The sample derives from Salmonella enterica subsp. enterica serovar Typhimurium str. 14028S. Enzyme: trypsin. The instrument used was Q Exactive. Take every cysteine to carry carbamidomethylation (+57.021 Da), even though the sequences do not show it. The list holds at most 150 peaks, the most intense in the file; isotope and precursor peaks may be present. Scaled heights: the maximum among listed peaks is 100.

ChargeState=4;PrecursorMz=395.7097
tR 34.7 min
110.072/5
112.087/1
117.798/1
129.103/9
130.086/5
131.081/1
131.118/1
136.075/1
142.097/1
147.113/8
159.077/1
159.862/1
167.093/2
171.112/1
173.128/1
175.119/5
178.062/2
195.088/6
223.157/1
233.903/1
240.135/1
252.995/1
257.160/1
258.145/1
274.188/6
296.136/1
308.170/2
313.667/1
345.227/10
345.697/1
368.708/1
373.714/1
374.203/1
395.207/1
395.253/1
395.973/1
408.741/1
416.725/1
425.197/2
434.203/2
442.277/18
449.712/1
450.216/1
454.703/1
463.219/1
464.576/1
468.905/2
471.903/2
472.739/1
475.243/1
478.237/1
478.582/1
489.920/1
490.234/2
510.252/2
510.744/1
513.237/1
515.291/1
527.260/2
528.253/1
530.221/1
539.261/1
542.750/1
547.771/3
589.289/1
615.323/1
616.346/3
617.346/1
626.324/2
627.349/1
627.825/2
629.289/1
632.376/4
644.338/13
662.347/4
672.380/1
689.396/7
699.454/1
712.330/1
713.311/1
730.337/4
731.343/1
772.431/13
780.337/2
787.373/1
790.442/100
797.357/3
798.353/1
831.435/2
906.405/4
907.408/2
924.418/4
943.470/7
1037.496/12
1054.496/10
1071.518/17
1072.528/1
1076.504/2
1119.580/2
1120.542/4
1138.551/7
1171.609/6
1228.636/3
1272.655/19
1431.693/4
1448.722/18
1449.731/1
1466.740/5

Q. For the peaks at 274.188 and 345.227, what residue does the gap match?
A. Spacing 71.039 -> alanine (A), residue mass 71.037.

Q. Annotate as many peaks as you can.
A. y1 (175.119); y2 (274.188); y3 (345.227); y4 (442.277); y10 (1171.609); y11 (1272.655); y13 (1466.740); b2 (171.112); b3 (308.170); b9 (1037.496); b10 (1138.551); y2-NH3 (257.160); y9-NH3^2+ (528.253); y11-H2O^2+ (627.825); y13-H2O (1448.722); b9-H2O^2+ (510.252); b9-NH3^2+ (510.744); b10-H2O (1120.542); internal GHT (296.136); internal GHTV (395.207); internal ERED (530.221); immonium H (110.072); immonium R-NH3 (112.087); y13-H2O iso1 (1449.731)

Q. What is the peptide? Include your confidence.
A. IGHTVEREDTPAVR (prob. 0.99)

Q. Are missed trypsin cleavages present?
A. The chain stayed uncut after R7, which makes 1.

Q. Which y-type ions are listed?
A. y1, y2, y3, y4, y10, y11 and y13.

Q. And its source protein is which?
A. Large ribosomal subunit protein uL30 (rpmD, P0A2A7, Salmonella typhimurium), residues 32 to 45 (not unique: other genes encoding it, 1).